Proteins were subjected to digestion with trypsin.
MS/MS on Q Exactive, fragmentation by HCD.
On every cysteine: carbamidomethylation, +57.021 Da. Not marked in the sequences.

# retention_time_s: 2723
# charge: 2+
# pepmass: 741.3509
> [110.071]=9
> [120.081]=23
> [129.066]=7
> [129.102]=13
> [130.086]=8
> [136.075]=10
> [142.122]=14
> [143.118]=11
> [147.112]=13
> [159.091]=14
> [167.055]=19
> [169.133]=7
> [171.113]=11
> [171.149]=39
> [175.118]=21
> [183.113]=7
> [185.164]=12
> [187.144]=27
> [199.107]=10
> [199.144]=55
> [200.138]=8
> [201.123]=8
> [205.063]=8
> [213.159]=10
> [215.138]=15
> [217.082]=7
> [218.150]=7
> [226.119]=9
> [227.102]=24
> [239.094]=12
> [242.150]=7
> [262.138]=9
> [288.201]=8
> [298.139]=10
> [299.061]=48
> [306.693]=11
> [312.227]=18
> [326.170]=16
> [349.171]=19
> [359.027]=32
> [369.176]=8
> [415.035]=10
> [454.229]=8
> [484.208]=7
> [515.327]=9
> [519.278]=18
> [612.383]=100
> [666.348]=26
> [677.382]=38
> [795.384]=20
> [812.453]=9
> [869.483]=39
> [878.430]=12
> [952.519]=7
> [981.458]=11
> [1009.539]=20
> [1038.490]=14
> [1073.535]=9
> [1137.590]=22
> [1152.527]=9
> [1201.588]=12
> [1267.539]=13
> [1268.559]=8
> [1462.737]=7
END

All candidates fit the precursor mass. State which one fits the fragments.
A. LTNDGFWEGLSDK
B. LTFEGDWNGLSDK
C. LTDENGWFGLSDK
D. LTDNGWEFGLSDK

LTDNGWEFGLSDK, candidate D. The matched b and y ions number 8 for A, 6 for B, 8 for C and 11 for D.

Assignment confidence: 0.99
Fragment assignments: 147.11 [y1], 262.14 [y2], 349.17 [y3], 519.28 [y5], 666.35 [y6], 795.38 [y7], 981.46 [y8], 1038.49 [y9], 1152.53 [y10], 1267.54 [y11], 215.14 [b2], 129.10 [y1-H2O], 130.09 [y1-NH3], 484.21 [b5-NH3], 187.14 [a2], 120.08 [imm(F)], 159.09 [imm(W)]